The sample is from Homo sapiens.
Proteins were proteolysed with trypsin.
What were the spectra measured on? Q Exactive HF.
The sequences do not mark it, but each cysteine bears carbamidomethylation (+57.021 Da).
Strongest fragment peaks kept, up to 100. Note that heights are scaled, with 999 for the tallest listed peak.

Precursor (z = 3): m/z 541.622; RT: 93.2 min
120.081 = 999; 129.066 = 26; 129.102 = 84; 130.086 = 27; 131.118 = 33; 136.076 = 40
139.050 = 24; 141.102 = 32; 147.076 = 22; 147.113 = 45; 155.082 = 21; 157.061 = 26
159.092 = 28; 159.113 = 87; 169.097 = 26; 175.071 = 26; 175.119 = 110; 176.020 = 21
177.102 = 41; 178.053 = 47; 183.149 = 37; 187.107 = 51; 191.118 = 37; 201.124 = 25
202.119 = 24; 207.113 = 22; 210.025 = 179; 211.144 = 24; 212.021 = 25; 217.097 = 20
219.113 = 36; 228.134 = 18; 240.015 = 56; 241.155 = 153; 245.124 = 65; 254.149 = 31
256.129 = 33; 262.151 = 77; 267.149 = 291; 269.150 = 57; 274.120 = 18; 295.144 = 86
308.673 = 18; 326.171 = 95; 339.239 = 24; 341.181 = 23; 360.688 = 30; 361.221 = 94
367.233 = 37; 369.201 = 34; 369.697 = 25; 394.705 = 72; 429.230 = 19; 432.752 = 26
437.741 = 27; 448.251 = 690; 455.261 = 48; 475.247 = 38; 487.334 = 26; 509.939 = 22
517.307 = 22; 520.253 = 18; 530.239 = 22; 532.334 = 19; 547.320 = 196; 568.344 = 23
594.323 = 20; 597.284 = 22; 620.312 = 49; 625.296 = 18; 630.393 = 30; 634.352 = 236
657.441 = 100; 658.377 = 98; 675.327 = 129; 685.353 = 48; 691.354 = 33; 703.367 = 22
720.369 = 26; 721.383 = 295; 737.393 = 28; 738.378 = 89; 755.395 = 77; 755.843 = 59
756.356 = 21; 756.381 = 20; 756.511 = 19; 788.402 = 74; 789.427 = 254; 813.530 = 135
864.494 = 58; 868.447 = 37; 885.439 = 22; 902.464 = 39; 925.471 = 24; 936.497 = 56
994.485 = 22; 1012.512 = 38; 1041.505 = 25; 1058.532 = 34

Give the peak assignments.
175.12 y1+ +R, 262.15 y2+ +S, 361.22 y3+ +V, 448.25 y4+ +S, 547.32 y5+ +V, 634.35 y6+ +S, 721.38 y7+ +S, 868.45 y8+ +F, 925.47 y9+ +G, 1012.51 y10+ +S, 211.14 b2+ +LP, 367.23 b4+ +GV, 755.40 b8+, 902.46 b9+ +F, 245.12 y2-NH3+, 308.67 y6-H2O++, 703.37 y7-H2O+, 994.49 y10-H2O+, 620.31 y12-NH3++, 594.32 b6-NH3+, 341.18 b7-NH3++, 737.39 b8-H2O+, 738.38 b8-NH3+, 369.20 b8-H2O++, 369.70 b8-NH3++, 885.44 b9-NH3+, 1058.53 b11-H2O+, 183.15 a2+, 339.24 a4+, 147.08 int(SS-CO), 155.08 int(PG), 157.06 int(SS-H2O), 159.11 int(VS-CO), 169.10 int(VS-H2O), 175.07 int(SS), 187.11 int(VS), 254.15 int(PGV), 120.08 immonium F

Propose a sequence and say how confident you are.
LPGVSR(cit)SGFSSVSVSR
How sure: probable, 90%
Other contenders: none close